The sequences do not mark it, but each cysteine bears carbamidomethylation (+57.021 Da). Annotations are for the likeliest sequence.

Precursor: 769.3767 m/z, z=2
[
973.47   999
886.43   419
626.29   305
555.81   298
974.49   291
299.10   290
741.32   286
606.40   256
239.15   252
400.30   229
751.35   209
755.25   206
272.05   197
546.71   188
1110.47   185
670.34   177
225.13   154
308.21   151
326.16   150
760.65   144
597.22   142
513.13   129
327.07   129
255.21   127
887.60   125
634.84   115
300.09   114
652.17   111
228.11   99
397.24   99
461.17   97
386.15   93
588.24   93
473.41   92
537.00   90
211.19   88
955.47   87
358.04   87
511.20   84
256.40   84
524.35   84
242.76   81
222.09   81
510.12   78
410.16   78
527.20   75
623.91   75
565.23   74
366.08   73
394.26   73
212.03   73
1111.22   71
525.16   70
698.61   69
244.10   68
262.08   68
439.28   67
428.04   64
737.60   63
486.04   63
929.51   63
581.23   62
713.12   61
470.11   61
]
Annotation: [(272.05, "y_2"), (513.13, "y_4"), (626.29, "y_5"), (755.25, "y_6"), (886.43, "y_7"), (973.47, "y_8"), (1110.47, "y_9"), (555.81, "y_9 2+"), (606.40, "y_10 2+"), (327.07, "b_2"), (428.04, "b_3"), (565.23, "b_4"), (652.17, "b_5"), (410.16, "b_3-H2O"), (299.10, "a_2"), (887.60, "y_7 M+1"), (974.49, "y_8 M+1")]
Possible peptides:
#1 YYTHSMELIQPR: high, 99%
Mods: none
Elemental formula: C69H104N18O20S
Calculated mass: 1536.7395 Da
Precursor mass error: -0.4 ppm
Intensity explained: 45%
Bonds covered: 8 of 11
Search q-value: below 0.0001
Precursor neutral mass: 1536.739 Da

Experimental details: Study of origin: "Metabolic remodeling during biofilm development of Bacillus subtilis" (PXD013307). The material is from Bacillus subtilis subsp. subtilis NCIB 3610 = ATCC 6051 = DSM 10. Sample conditions: strain: NCIB 3610; material: pellicle biofilm cells; time: 32 h. The proteins underwent trypsin digestion. The technique used to fragment the peptides was HCD. The fragment scans are low resolution (about ±0.5 m/z).